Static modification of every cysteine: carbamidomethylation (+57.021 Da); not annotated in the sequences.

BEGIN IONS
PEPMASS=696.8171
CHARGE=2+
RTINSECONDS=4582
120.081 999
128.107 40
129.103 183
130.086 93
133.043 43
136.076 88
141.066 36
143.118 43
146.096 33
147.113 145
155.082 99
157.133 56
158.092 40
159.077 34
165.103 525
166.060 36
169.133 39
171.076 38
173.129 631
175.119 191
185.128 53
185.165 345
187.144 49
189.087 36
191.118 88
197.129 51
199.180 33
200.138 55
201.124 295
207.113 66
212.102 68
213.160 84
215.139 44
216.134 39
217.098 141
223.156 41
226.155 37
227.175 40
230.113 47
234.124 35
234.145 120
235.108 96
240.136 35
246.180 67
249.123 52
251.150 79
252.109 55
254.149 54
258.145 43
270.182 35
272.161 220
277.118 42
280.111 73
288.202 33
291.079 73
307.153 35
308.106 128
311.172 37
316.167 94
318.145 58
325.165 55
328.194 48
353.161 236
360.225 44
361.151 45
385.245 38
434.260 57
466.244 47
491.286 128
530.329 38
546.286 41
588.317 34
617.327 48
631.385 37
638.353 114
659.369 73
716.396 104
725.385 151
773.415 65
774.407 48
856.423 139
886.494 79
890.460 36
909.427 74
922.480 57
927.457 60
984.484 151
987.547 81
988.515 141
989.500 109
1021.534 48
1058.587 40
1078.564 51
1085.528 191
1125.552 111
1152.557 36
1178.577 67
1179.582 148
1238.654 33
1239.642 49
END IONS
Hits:
1. FCTGAMSFGSISK	confident, 99%
Modifications: only the fixed ones | Molecular formula: C60H93N15O19S2 | Calculated mass: 1391.6214 Da | Bond coverage: 10 of 12 | Measured neutral mass: 1391.620 Da | Stretches of unproven order: F1-C2, S10-I11
Ions assigned: 147.113 -> y1; 234.145 -> y2; 434.260 -> y4; 491.286 -> y5; 638.353 -> y6; 725.385 -> y7; 856.423 -> y8; 927.457 -> y9; 984.484 -> y10; 1085.528 -> y11; 308.106 -> b2; 129.103 -> y1-18; 130.086 -> y1-17; 216.134 -> y2-18; 280.111 -> a2; 212.102 -> int(TGA-18); 230.113 -> int(TGA); 240.136 -> int(GSI-18); 258.145 -> int(GSI); 120.081 -> F immonium; 133.043 -> C(cam) immonium

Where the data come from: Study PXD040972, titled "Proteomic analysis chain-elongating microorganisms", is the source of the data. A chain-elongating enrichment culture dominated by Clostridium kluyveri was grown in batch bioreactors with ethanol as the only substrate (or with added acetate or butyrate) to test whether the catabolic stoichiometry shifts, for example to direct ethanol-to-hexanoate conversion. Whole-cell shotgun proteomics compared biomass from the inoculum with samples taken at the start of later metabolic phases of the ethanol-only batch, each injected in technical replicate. Sample conditions: organism: Clostridium kluyveri-dominated enrichment culture; material: cell pellet; medium: mineral medium. Peptides were generated by digestion with trypsin. Instrument used: Q Exactive. Fragmentation used: HCD.